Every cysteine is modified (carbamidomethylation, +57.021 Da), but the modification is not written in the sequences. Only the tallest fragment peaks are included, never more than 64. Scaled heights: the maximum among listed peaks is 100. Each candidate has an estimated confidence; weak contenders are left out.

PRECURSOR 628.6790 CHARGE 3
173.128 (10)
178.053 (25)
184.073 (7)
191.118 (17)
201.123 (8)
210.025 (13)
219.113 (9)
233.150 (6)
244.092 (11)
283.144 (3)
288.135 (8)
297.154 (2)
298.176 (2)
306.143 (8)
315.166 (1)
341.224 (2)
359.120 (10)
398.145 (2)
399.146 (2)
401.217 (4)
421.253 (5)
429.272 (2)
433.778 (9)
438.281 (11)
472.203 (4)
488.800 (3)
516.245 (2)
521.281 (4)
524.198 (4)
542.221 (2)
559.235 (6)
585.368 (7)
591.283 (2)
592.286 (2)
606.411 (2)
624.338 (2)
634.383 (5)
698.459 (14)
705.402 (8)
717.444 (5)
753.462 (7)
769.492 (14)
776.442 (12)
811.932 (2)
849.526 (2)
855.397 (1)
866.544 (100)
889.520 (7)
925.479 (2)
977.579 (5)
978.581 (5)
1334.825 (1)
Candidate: AFSLNEDLQPALRPVTL
Posterior probability: 0.99
Lower-ranked matches: none in contention
Modifications: none
Intensity explained: 68%
Bonds covered: 8 of 16
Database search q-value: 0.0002
Protein: Complement C5 isoform X1 (c5, A0A1S3PRG9)
Specificity: one end was not made by the enzyme
Order not fixed by the main ion series: A1-F2, L4-Q9, P14-V15, T16-L17
Fragment assignments:
173.13  int. SL-CO
191.12  a2
201.12  int. SL
219.11  b2
233.15  y2
244.09  int. NE
288.14  b3-H2O
297.15  int. QPA
298.18  int. PVT
306.14  b3
315.17  int. SLN
341.22  y6-NH3²⁺
359.12  int. NED
401.22  b4-H2O
429.27  y4
433.78  y8²⁺
438.28  int. PALR
472.20  int. LNED
488.80  y9-H2O²⁺
516.25  b5-NH3
585.37  y5
698.46  y6
769.49  y7
849.53  y8-NH3
866.54  y8
977.58  y9-NH3
978.58  y9-NH3 M+1

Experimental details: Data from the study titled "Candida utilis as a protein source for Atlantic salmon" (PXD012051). Organism of origin: Salmo salar. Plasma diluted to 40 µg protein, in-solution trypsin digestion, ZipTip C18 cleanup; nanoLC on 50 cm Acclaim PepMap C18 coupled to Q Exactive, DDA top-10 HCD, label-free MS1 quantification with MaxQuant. The proteins were cleaved with trypsin. Which instrument? Q Exactive.